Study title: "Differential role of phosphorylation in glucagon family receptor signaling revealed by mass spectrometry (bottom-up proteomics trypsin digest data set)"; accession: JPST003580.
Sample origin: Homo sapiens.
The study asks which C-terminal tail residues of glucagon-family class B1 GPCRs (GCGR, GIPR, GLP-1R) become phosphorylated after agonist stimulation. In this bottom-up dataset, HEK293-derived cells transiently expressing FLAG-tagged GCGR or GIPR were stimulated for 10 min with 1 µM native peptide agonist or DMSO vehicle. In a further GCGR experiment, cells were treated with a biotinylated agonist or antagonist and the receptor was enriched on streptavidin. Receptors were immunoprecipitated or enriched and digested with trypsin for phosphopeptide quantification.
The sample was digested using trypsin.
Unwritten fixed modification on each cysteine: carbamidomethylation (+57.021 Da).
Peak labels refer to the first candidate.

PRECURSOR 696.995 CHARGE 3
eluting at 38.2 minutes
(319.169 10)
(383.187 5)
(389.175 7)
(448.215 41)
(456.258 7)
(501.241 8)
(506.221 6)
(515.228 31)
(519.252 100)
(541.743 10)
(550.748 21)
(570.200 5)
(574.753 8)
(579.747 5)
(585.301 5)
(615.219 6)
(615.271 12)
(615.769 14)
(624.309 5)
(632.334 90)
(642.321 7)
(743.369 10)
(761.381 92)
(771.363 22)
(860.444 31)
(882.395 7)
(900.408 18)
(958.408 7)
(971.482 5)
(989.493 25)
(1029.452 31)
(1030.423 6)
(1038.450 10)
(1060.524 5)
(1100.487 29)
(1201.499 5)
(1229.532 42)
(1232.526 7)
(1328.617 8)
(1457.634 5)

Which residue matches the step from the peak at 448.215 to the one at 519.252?
Spacing 71.037 -> alanine (A), residue mass 71.037.

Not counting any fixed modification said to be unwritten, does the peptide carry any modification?
No, none.

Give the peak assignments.
319.17 y3 +SGR; 448.22 y4 +E; 519.25 y5 +A; 632.33 y6 +L; 761.38 y7 +E; 860.44 y8 +V; 989.49 y9 +E; 1060.52 y10 +A; 456.26 b4; 585.30 b5 +E; 642.32 b6 +G; 771.36 b7 +E; 900.41 b8 +E; 1029.45 b9 +E; 515.23 b9++; 1100.49 b10 +A; 550.75 b10++; 1229.53 b11 +E; 615.27 b11++; 1457.63 b13 +VE; 501.24 y5-H2O; 743.37 y7-H2O; 971.48 y9-H2O; 624.31 b6-H2O; 882.40 b8-H2O; 506.22 b9-H2O++; 541.74 b10-H2O++; 615.77 b11++ iso1

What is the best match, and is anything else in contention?
ALRDEGEEEAEVELAESGR
Assignment confidence: 0.99
Competing matches: none

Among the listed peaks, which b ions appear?
b4, b5, b6, b7, b8, b9, b10, b11 and b13.

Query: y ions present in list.
y3, y4, y5, y6, y7, y8, y9 and y10.

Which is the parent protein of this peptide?
Myosin-14 (MYH14, Q7Z406), residues 69 to 87.

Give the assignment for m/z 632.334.
Ion y6 is the peak at m/z 632.334: the last 6 residues (LAESGR), charge 1+.